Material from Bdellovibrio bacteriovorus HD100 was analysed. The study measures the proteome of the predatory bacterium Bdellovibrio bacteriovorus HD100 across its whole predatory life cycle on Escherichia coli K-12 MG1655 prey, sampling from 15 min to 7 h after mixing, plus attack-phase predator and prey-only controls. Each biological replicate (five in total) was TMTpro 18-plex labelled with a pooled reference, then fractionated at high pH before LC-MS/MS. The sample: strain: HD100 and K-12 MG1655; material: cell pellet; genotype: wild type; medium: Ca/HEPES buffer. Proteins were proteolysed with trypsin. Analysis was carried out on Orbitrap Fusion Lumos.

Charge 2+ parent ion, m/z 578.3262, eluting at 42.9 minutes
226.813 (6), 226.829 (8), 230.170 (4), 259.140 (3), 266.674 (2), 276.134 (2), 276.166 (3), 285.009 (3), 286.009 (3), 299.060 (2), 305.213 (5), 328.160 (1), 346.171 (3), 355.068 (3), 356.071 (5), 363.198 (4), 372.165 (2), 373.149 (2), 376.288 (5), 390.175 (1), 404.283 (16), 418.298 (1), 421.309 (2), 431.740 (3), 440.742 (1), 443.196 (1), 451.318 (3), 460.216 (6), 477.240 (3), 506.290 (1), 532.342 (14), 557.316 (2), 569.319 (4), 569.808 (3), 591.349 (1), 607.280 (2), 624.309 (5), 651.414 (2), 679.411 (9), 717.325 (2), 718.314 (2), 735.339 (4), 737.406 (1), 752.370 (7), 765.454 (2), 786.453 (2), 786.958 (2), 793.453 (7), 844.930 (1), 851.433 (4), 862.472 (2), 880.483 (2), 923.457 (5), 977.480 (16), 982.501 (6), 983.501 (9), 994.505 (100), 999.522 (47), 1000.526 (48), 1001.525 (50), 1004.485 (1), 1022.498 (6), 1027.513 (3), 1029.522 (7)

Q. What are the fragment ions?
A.
259.14,y2-NH3
276.17,y2
305.21,intact tag
346.17,y3-NH3
363.20,y3
376.29,a1
390.18,internal QFN
404.28,b1
460.22,y4-NH3
477.24,y4
532.34,b2
569.32,precursor-H2O²⁺
569.81,precursor-NH3²⁺
607.28,y5-NH3
624.31,y5
651.41,a3
679.41,b3
735.34,y6-NH3
752.37,y6
765.45,a4
793.45,b4
862.47,b5-H2O
880.48,b5

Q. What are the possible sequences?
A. [TMTpro]-VQFNSTR (99%)